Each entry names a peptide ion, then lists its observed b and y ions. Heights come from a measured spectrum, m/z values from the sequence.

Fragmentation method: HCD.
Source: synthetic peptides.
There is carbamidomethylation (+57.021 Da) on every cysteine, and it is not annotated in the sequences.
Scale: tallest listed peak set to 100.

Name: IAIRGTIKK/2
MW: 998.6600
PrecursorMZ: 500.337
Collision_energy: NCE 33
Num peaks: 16
147.113 65 y1+
185.128 9 b2+
275.208 22 y2+
388.292 2 y3+
408.277 2 y7++
427.285 2 b8++
443.795 6 y8++
454.314 9 b4+
511.335 2 b5+
546.361 2 y5+
612.383 26 b6+
702.462 3 y6+
725.467 60 b7+
815.546 7 y7+
853.562 100 b8+
886.583 14 y8+

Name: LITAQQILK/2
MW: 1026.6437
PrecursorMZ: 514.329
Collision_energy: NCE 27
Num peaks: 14
147.113 4 y1+
227.175 23 b2+
260.197 3 y2+
328.223 3 b3+
373.281 2 y3+
401.245 4 y7++
457.787 2 y8++
501.340 2 y4+
629.398 7 y5+
655.377 2 b6+
700.435 11 y6+
768.461 1 b7+
801.483 100 y7+
914.567 5 y8+

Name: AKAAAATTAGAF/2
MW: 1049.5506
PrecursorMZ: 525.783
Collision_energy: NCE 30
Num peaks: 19
166.086 100 y1+
200.139 5 b2+
237.123 23 y2+
271.176 3 b3+
294.145 7 y3+
342.214 7 b4+
343.695 1 b8++
365.182 4 y4+
379.214 3 b9++
407.725 8 b10++
413.251 9 b5+
443.243 2 b11++
466.230 3 y5+
484.288 10 b6+
585.336 6 b7+
686.383 7 b8+
757.420 9 b9+
814.442 41 b10+
885.479 31 b11+

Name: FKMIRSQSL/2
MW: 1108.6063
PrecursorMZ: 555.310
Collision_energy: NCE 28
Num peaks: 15
132.102 3 y1+
219.134 5 y2+
276.171 21 b2+
407.211 6 b3+
446.247 4 b7++
481.776 19 y8++
489.763 7 b8++
520.295 1 b4+
590.326 9 y5+
676.396 3 b5+
703.410 20 y6+
834.450 100 y7+
891.487 5 b7+
962.545 3 y8+
978.519 2 b8+

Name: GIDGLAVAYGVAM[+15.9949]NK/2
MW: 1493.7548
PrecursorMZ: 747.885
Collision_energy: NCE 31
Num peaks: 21
147.113 5 y1+
171.113 32 b2+
261.156 11 y2+
286.140 36 b3+
343.161 42 b4+
408.191 24 y3+
456.245 22 b5+
479.228 43 y4+
527.282 24 b6+
578.297 11 y5+
626.351 7 b7+
635.318 55 y6+
697.388 3 b8+
798.381 59 y7+
869.419 100 y8+
917.473 3 b10+
968.487 71 y9+
1039.524 76 y10+
1152.608 6 y11+
1209.630 9 y12+
1324.657 9 y13+

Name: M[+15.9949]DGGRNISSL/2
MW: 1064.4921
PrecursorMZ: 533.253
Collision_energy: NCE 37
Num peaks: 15
132.102 89 y1+
219.134 100 y2+
263.070 28 b2+
306.166 7 y3+
324.132 17 b6++
380.674 5 b7++
533.214 5 b5+
647.257 65 b6+
689.394 4 y6+
746.416 16 y7+
760.341 24 b7+
803.437 98 y8+
847.373 23 b8+
918.464 52 y9+
934.405 11 b9+